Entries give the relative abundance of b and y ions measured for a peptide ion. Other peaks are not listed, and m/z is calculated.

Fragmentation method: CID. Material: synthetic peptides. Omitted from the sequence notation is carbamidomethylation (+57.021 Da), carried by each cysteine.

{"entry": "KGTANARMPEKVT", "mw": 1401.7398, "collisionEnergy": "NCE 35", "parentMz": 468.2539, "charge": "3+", "mz_values": [592.814,637.830,642.348,528.766,609.319,219.134,573.324,1056.526,415.719,543.289,350.198,558.795,523.277,430.737,347.229,704.365,186.124,358.208,287.166,287.171,699.390,830.430,472.251,476.271,272.148,927.483,931.503,860.466,174.118,1045.546,1116.583,464.245,466.255,144.089], "intensity_values": [999,916,757,516,221,129,76,57,55,49,45,43,41,39,37,28,23,17,16,16,10,8,5,4,3,3,3,3,3,2,2,1,1,1], "ann": ["b11 2+","y12 2+","b12 2+","b10 2+","y11 2+","y2","y5","b10","b8 2+","b6","b7 2+","y10 2+","y9 2+","y7 2+","y3","y6","b2","b4","y5 2+","b3","b7","b8","b5","y4","b6 2+","b9","y8","y7","y3 2+","y9","y10","b9 2+","y8 2+","b3 2+"]}

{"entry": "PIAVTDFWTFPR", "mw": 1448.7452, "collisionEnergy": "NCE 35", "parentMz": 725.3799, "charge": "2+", "mz_values": [1069.510,1239.616,968.462,1168.579,853.436,706.367,282.181,520.288,419.240,381.250,597.324,272.172,1031.520,482.297,930.472,1178.588,744.393,211.144,1352.700,676.854,620.311,1275.641,535.259,584.793,427.221], "intensity_values": [999,808,425,369,354,284,270,267,266,189,171,144,140,99,98,80,66,62,34,30,10,9,8,6,5], "ann": ["y8","y10","y7","y9","y6","y5","b3","y4","y3","b4","b6","y2","b9","b5","b8","b10","b7","b2","y11","y11 2+","y10 2+","b11","y8 2+","y9 2+","y6 2+"]}

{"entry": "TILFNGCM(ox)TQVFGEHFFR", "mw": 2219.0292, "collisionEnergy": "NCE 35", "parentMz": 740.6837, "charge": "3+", "mz_values": [1003.456,946.914,873.380,816.358,707.832,787.848,328.223,939.447,470.227,634.315,589.334,215.139,792.379,606.315,475.292,396.693,646.356,519.761,876.398,469.256,583.791,953.422,1038.516,303.661,322.187,1023.466,1054.470,806.387,1281.597,1182.528,235.132,735.357,1267.622,1428.665,1059.998,1166.574,1898.856], "intensity_values": [999,641,482,290,79,70,54,48,29,28,26,22,22,20,20,20,17,16,15,14,12,10,10,7,7,6,5,4,4,3,3,2,2,2,2,2,1], "ann": ["y16 2+","y15 2+","y14 2+","y13 2+","y11 2+","y12 2+","b3","y7","y7 2+","y10 2+","b5","b2","y6","y4","b4","y6 2+","b6","y8 2+","b15 2+","y3","y9 2+","b8","y8","y4 2+","y2","b17 2+","b9","b7","b11","b10","y3 2+","y5","y10","b12","y17 2+","y9","b16"]}

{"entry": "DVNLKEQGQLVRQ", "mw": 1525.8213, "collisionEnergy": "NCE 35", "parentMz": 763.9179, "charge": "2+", "mz_values": [706.404,957.511,690.883,700.410,828.469,1085.606,656.870,329.146,699.367,599.849,543.307,515.330,303.178,442.230,1224.658,402.246,643.389,827.426,414.217,1198.690,1012.506,1125.590,884.447,570.325,1380.759,1312.733,612.833,563.299,215.103,506.757,350.187,479.259], "intensity_values": [999,975,780,539,491,436,415,307,291,241,196,175,166,163,114,112,91,87,63,52,48,45,28,26,24,23,17,12,9,8,3,1], "ann": ["y12 2+","y8","b12 2+","y6","y7","y9","y11 2+","b3","b6","y10 2+","y9 2+","y4","y2","b4","b11","y3","y5","b7","b7 2+","y10","b9","b10","b8","b5","b12","y11","b11 2+","b10 2+","b2","b9 2+","b6 2+","y8 2+"]}

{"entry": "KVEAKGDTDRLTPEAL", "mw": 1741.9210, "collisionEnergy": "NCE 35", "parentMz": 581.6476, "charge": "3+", "mz_values": [770.902,657.854,807.920,658.346,429.234,758.386,203.139,607.330,799.467,472.738,364.701,693.865,550.788,706.381,530.282,556.345,1015.542,643.366,728.394,428.250,357.213,944.468,228.171,1187.590,400.237,457.751,914.494,1314.701,594.299,332.182,415.224,613.367,1315.685,278.676,829.441,1213.654,1386.722,307.187,1130.569,1100.569,179.110], "intensity_values": [999,705,688,635,354,155,107,89,81,68,54,52,48,47,41,41,28,23,23,18,15,14,12,12,8,8,8,7,7,6,4,4,4,3,3,2,1,1,1,1,1], "ann": ["b14 2+","b12 2+","y15 2+","y12 2+","y4","y14 2+","y2","b11 2+","y7","b9 2+","b7 2+","y13 2+","b10 2+","b13 2+","y5","b5","y9","y6","b7","b4","b3","b9","b2","y11","y7 2+","y8 2+","y8","b12","y11 2+","y3","b8 2+","b6","y12","b5 2+","b8","b11","y13","b6 2+","y10","b10","b3 2+"]}

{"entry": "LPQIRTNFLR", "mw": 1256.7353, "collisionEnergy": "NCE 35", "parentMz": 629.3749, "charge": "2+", "mz_values": [1083.631,572.833,650.362,608.388,970.547,460.277,524.307,549.314,339.203,823.478,435.271,485.777,403.735,806.463,288.203,452.287,919.547,709.436,211.144,412.243,1047.606,1144.659,355.221], "intensity_values": [999,516,468,397,365,148,137,136,128,124,122,108,73,71,65,62,59,44,32,31,23,12,10], "ann": ["b9","y9 2+","y5","b5","b8","y7 2+","y8 2+","y4","b3","b7","y3","b8 2+","y6 2+","y6","y2","b4","y7","b6","b2","b7 2+","y8","y9","b6 2+"]}

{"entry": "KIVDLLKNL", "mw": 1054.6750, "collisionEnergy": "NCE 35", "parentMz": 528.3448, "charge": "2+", "mz_values": [810.545,814.503,462.797,682.450,456.282,927.587,600.408,715.435,374.240,487.324,246.145,569.366,242.186,341.255,464.297,405.776,924.588,358.221,244.166,407.755,300.708,285.186], "intensity_values": [999,964,795,712,556,549,472,423,374,350,322,297,197,187,102,92,46,22,12,11,5,2], "ann": ["b7","y7","b8 2+","b6","b4","y8","y5","y6","y3","y4","y2","b5","b2","b3","y8 2+","b7 2+","b8","y6 2+","y4 2+","y7 2+","y5 2+","b5 2+"]}

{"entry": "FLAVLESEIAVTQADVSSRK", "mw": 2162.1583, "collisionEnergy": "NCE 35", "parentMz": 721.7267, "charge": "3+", "mz_values": [952.010,866.957,916.492,810.415,745.894,261.160,332.197,702.378,431.265,544.349,637.857,1008.552,1009.034,545.796,673.392,576.346,581.315,890.469,1073.588,889.467,691.373,496.262,991.517,303.214,346.190,1002.551,477.278,762.410,390.246,760.424,1172.656,1161.622,1090.585,1686.895,1273.704,239.143,1274.706], "intensity_values": [999,574,307,149,107,93,62,56,50,38,28,26,26,25,23,17,17,13,11,10,10,7,5,5,5,4,4,3,3,3,2,2,1,1,1,1,1], "ann": ["y18 2+","y16 2+","y17 2+","y15 2+","y14 2+","b2","b3","y13 2+","b4","b5","y12 2+","y19 2+","b19 2+","y10 2+","b6","y5","y11 2+","y8","b10","b8","y6","y9 2+","y9","y2","y6 2+","b9","y4","y7","y3","b7","b11","y11","y10","b16","b12","y4 2+","y12"]}

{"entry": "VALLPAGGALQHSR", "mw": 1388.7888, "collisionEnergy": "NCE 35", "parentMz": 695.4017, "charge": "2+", "mz_values": [993.522,497.265,284.197,553.807,610.349,825.433,397.281,896.470,645.867,679.414,768.411,399.210,640.353,622.392,565.371,564.830,1128.652,527.268,750.451,991.594,863.535,711.390,1106.607,494.334,1215.684,448.738,608.346,262.151,413.220,1219.691,1290.728], "intensity_values": [999,437,163,125,119,104,94,55,50,48,44,39,39,35,34,33,31,30,28,25,23,22,21,21,20,19,13,10,9,7,1], "ann": ["y10","y10 2+","b3","y11 2+","y12 2+","y8","b4","y9","y13 2+","b8","y7","y3","y5","b7","b6","b12 2+","b12","y4","b9","b11","b10","y6","y11","b5","b13","y9 2+","b13 2+","y2","y8 2+","y12","y13"]}

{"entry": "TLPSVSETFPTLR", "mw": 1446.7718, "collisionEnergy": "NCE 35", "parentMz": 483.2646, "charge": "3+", "mz_values": [617.327,215.139,815.415,399.224,243.655,317.190,498.292,633.372,962.483,714.367,175.119,585.324,288.203,475.751,486.303,734.420,389.251,432.235,312.192,673.869,195.129,863.462,1059.536,950.494,1160.583], "intensity_values": [999,258,67,31,28,25,25,22,19,16,11,9,8,7,6,6,6,6,4,3,2,1,1,1,1], "ann": ["y11 2+","b2","b8","b4","y4 2+","y5 2+","b5","y5","b9","b7","y1","b6","y2","y8 2+","y4","y6","y3","y7 2+","b3","y12 2+","y3 2+","y7","b10","y8","b11"]}

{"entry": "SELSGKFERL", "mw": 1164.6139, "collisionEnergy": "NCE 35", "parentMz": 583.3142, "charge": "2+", "mz_values": [475.277,836.462,517.767,749.383,749.430,564.314,418.735,217.082,949.547,417.198,417.246,692.409,288.203,330.166,539.798,375.195,375.219,878.425,474.219,346.708,602.314,1034.526,301.661,1078.589], "intensity_values": [999,536,459,405,405,405,330,230,172,146,146,114,92,75,74,56,56,50,39,21,15,12,1,1], "ann": ["y8 2+","y7","b9 2+","b7","y6","y4","y7 2+","b2","y8","b4","y3","y5","y2","b3","y9 2+","b7 2+","y6 2+","b8","b5","y5 2+","b6","b9","b6 2+","y9"]}